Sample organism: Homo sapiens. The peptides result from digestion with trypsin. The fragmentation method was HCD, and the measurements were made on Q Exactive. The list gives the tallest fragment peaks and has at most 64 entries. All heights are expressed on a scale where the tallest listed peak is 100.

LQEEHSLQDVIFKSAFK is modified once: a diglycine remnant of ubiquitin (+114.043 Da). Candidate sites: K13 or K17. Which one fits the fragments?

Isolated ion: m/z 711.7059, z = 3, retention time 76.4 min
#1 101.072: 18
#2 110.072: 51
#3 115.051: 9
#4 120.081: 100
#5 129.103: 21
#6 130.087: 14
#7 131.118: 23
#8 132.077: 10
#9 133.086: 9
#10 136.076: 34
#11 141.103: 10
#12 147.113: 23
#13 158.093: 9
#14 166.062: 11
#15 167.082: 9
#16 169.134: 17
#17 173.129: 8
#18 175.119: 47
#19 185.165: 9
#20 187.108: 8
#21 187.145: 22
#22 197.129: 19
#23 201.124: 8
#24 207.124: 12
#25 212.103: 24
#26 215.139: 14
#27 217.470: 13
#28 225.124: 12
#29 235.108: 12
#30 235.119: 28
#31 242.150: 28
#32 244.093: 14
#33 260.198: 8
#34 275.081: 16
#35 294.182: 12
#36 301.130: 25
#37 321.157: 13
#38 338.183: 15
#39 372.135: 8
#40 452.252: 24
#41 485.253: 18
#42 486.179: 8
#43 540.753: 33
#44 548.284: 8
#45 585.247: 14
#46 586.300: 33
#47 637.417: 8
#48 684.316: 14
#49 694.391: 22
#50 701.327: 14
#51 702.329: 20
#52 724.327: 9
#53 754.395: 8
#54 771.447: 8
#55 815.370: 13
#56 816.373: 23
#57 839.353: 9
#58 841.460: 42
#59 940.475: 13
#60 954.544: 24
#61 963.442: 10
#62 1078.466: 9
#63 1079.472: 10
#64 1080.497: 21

Supporting ion data: y1 at 147.113, y2 at 294.182 and y4 at 452.252. Fit: K13, not K17. The peptide is LQEEHSLQDVIFK[GG]SAFK, with the modification on K13.

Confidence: 0.99
Peaks accounted for:
y1 +K: 147.113
y2 +F: 294.182
y4 +SA: 452.252
y5 +K[GG]: 694.391
y6 +F: 841.460
y7 +I: 954.544
b2 +LQ: 242.150
b6: 724.327
b9 +LQD: 1080.497
b9^2: 540.753
y1-18: 129.103
y1-17: 130.087
b2-17: 225.124
HSL internal: 338.183
FK[GG]SA internal: 548.284
immonium Q: 101.072
immonium H: 110.072
immonium F: 120.081